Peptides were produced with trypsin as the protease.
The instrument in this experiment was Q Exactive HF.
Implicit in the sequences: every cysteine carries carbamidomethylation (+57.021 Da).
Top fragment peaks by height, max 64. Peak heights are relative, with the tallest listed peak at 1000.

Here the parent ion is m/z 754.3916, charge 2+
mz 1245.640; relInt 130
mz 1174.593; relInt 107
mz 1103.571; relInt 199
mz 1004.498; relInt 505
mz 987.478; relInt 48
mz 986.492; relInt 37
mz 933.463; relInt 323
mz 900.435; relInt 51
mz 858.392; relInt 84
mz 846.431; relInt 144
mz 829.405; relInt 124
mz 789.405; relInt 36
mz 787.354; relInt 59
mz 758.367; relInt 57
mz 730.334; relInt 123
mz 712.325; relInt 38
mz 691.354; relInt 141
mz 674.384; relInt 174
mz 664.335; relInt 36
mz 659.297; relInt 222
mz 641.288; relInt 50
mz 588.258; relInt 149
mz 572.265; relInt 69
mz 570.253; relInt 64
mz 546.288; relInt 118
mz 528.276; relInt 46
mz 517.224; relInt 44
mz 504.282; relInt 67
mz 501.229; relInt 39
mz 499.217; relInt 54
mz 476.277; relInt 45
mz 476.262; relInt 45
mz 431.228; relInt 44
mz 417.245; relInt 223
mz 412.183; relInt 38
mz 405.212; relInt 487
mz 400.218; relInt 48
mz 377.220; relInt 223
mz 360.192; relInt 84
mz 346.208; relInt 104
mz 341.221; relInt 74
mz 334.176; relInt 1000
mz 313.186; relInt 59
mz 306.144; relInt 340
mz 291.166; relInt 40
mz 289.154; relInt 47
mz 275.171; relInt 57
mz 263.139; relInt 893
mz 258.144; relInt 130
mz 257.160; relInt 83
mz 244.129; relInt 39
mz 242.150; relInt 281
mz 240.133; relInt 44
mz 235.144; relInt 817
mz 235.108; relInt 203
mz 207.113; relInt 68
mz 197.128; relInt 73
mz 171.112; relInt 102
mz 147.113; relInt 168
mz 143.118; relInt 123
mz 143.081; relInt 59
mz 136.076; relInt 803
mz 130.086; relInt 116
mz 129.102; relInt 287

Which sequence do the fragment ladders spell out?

The uncharged mass of the precursor at m/z 754.3916 (2+) is 1506.769 Da.

y ladder as read from the C-terminus, with water plus a proton (19.018) as the base:
y1 147.113: +128.095 = K
y2 275.171: +128.058 = Q
y3 346.208: +71.037 = A
y4 417.245: +71.037 = A
y5 546.288: +129.043 = E
y6 674.384: +128.096 = K
y7 789.405: +115.021 = D
y8 846.431: +57.026 = G
y9 933.463: +87.032 = S
y10 1004.498: +71.035 = A
y11 1103.571: +99.073 = V
y13 1245.640: +142.069 = a gap consistent with A + A
End of the y ladder to MH+: 262.14 = a gap (could be V + Y, in either order)

b ladder, starting at 1.007 for a proton, read from the N-terminus:
b2 263.139: +262.132 = a gap (could be V + Y, in either order)
b3 334.176: +71.037 = A
b4 405.212: +71.036 = A
b5 504.282: +99.070 = V

Reading, N- to C-terminus: [262.132 Da]AAVASGDKEAAQK (unresolved stretches are given as masses).

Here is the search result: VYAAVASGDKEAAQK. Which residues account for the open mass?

262.132 = VY (calculated 262.132)
Whole peptide: calculated 1506.768 Da, measured 1506.769.

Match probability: 0.99
Peak labels:
ion	m/z
y1-H2O	129.102
y1-NH3	130.086
imm. Y	136.076
int(AA)	143.081
int(AV-CO)	143.118
y1	147.113
int(AV)	171.112
int(YA-CO)	207.113
int(YA)	235.108
a2	235.144
int(AAV)	242.150
int(DK)	244.129
y2-H2O	257.160
y2-NH3	258.144
b2	263.139
y2	275.171
int(YAA)	306.144
int(AAVA)	313.186
b3	334.176
y3	346.208
a4	377.220
y4-NH3	400.218
b4	405.212
y4	417.245
b5	504.282
y5-H2O	528.276
y5	546.288
y6	674.384
y7	789.405
y8-NH3	829.405
y8	846.431
y9	933.463
y10-H2O	986.492
y10-NH3	987.478
y10	1004.498
y11	1103.571
y13	1245.640